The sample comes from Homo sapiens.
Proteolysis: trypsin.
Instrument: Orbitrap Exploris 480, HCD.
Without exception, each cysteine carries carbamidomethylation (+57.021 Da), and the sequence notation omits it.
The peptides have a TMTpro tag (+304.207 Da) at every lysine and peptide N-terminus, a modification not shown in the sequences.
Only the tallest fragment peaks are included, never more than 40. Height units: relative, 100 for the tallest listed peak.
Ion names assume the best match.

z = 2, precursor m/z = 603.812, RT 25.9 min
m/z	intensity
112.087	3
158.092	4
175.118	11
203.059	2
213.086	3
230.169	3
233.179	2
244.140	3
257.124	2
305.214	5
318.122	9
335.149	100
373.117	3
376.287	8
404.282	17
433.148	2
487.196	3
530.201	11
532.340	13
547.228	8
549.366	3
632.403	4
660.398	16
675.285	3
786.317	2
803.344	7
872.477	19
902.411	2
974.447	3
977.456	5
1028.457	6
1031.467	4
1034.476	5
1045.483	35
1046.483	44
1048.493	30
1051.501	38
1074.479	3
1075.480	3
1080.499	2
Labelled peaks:
m/z 175.118: y1 +R
m/z 335.149: y2 +C
m/z 547.228: y4 +PD
m/z 675.285: y5 +Q
m/z 803.344: y6 +Q
m/z 404.282: b1 +V
m/z 532.340: b2 +Q
m/z 660.398: b3 +Q
m/z 872.477: b5 +PD
m/z 158.092: y1-NH3
m/z 318.122: y2-NH3
m/z 433.148: y3-NH3
m/z 530.201: y4-NH3
m/z 786.317: y6-NH3
m/z 376.287: a1
m/z 632.403: a3
m/z 213.086: int PD
m/z 257.124: int QQ
m/z 373.117: int PDC
m/z 112.087: R-NH3 immonium
m/z 305.214: tag ion
Shortlist: {"VQQPDCR": 0.99}
PTMs: only the fixed ones
Molecular formula: C43[13C]7H84N14[15N]2O16S
Bonds covered: 5 of 6
Neutral mass: 1205.609 Da
Residues the ladder does not order: P4-D5